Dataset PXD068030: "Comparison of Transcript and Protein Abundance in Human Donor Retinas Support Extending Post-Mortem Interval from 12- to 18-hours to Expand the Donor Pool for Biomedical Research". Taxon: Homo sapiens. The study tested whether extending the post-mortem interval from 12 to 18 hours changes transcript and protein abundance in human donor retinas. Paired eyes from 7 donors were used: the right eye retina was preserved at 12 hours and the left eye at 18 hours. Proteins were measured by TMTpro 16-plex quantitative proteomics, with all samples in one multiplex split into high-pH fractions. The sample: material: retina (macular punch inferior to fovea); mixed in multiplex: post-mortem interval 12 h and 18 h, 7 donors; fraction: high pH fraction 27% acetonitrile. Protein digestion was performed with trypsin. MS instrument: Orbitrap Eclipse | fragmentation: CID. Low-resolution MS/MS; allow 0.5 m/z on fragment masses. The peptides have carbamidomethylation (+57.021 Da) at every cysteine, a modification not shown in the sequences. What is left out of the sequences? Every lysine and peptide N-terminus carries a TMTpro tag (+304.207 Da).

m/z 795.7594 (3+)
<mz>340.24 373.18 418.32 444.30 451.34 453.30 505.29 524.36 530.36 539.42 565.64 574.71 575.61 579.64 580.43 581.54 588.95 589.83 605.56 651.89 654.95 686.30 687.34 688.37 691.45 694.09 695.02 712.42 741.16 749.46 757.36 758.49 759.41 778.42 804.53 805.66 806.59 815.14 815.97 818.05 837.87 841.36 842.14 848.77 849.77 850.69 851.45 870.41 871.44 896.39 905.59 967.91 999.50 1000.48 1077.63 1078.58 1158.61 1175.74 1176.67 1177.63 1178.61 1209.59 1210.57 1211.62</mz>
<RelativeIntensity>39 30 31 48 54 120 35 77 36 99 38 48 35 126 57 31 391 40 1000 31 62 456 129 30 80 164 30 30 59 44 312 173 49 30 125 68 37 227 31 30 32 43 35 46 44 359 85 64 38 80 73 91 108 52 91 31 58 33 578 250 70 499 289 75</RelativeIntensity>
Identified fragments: 686.30 (y6), 757.36 (y7), 870.41 (y8), 999.50 (y9), 1209.59 (y11), 605.56 (y11^2), 654.95 (y12^2), 418.32 (b1), 505.29 (b2), 691.45 (b3), 804.53 (b4), 905.59 (b5), 453.30 (b5^2), 1077.63 (b7), 539.42 (b7^2), 1176.67 (b8), 588.95 (b8^2), 694.09 (b10^2), 815.14 (b12^2), 850.69 (b13^2), 749.46 (b11-H2O^2), 687.34 (y6 M+1), 805.66 (b4 M+1), 871.44 (y8 M+1), 1000.48 (y9 M+1), 1078.58 (b7 M+1), 1177.63 (b8 M+1), 1210.57 (y11 M+1)
Top candidate: ISWLTN(+0.98)GVPIEIAPDDPSR (very likely, 95%)
Modified residues: deamidation on N6
Calculated mass: 2384.2548 Da
Error: +0.6 ppm
Intensity explained: 75%
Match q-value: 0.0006
Protein match: Neuronal cell adhesion molecule (NRCAM, Q92823)
Species: Homo sapiens
Precursor neutral mass: 2384.256 Da